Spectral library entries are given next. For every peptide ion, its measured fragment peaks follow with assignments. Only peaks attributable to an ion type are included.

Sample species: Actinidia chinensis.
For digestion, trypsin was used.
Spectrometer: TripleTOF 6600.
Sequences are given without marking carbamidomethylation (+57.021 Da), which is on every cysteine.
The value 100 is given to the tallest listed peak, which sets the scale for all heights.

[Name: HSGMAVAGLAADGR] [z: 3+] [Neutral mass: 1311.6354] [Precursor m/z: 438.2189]
n	Ion m/z	rel. int.	Annotation
1	110.0708	2	imm. H
2	143.1172	7	internal-AV-CO
3	158.0945	1	y(1)-NH3+
4	171.1136	3	internal-AV
5	175.1182	4	y(1)+
6	232.1403	24	y(2)+
7	242.1495	4	internal-AVA
8	347.1668	13	y(3)+
9	413.1582	3	b(4)+
10	418.2043	71	y(4)+
11	484.1953	37	b(5)+
12	489.2413	100	y(5)+
13	555.2721	4	a(6)+
14	565.2581	3	b(6)-H2O+
15	583.2653	49	b(6)+
16	602.3257	17	y(6)+
17	654.3016	12	b(7)+
18	659.3444	36	y(7)+
19	693.3115	2	b(8)-H2O+
20	711.3231	79	b(8)+
21	730.3835	21	y(8)+
22	824.4069	9	b(9)+
23	895.4460	4	b(10)+
How sure: secure